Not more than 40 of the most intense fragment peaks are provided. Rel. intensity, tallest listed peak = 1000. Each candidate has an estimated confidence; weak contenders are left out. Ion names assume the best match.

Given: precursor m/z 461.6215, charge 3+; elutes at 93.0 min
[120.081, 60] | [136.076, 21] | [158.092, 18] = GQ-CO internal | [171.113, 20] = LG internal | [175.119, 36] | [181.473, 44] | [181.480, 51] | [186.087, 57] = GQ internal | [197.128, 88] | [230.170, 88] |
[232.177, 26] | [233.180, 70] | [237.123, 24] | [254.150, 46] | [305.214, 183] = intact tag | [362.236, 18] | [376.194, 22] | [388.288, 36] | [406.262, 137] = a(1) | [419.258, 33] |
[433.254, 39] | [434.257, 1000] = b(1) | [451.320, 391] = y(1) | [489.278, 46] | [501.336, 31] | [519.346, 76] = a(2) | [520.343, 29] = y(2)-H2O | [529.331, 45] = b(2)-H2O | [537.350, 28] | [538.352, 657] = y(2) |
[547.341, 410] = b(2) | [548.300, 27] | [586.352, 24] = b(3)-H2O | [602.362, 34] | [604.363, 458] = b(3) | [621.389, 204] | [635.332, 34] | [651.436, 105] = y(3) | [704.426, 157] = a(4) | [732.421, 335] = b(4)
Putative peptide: (tmtpro)-ELGQLSK(tmtpro) - 0.99
Mods: a TMTpro tag on the N-terminus and a TMTpro tag on K7 | Chemical formula: C49[13C]14H109N11[15N]4O18 | Backbone bonds with an ion: 6 of 6 | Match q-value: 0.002 | Precursor neutral mass: 1381.843 Da | Residues whose order the peaks leave open: none

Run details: Species listed for the study: Homo sapiens and Mus musculus. Sample conditions: run type: fraction series; material: hippocampus; tmt channels: wild type and Crbn knockout mice (4 each); fraction: 10. Proteins were subjected to digestion with trypsin. Acquired on Orbitrap Eclipse with HCD.